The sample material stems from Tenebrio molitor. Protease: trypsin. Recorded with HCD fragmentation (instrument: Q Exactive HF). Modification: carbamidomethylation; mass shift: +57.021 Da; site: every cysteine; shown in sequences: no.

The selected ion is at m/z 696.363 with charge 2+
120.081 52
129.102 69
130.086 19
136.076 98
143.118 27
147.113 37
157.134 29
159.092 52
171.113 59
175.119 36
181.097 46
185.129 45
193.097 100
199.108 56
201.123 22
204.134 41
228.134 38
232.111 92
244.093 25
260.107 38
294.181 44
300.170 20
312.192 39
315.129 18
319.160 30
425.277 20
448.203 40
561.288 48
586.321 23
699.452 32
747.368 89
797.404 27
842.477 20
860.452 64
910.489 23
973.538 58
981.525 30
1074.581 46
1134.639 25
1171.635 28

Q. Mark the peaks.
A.
129.102  y1-H2O
130.086  y1-NH3
136.076  imm Y
147.113  y1
159.092  imm W
171.113  internal PT-CO
181.097  internal PT-H2O
193.097  a2
199.108  internal PT
204.134  y2
294.181  internal PTL-H2O
300.170  internal LW
312.192  internal PTL
319.160  y3
425.277  internal PTLL
448.203  y4
561.288  y5
586.321  y10++
747.368  y6
860.452  y7
973.538  y8
1074.581  y9
1171.635  y10

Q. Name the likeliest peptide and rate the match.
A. GYPTLLWIEDGK
Certainty: very strong

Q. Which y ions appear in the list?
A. y1, y2, y3, y4, y5, y6, y7, y8, y9 and y10.

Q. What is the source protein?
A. small monomeric GTPase (GEV33_004300, A0A8J6HPP0), residues 627 to 638.

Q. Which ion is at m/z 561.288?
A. The identity of the m/z 561.288 peak is y5: the last 5 residues (IEDGK), charge 1+.

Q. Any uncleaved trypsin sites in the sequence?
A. No site was missed.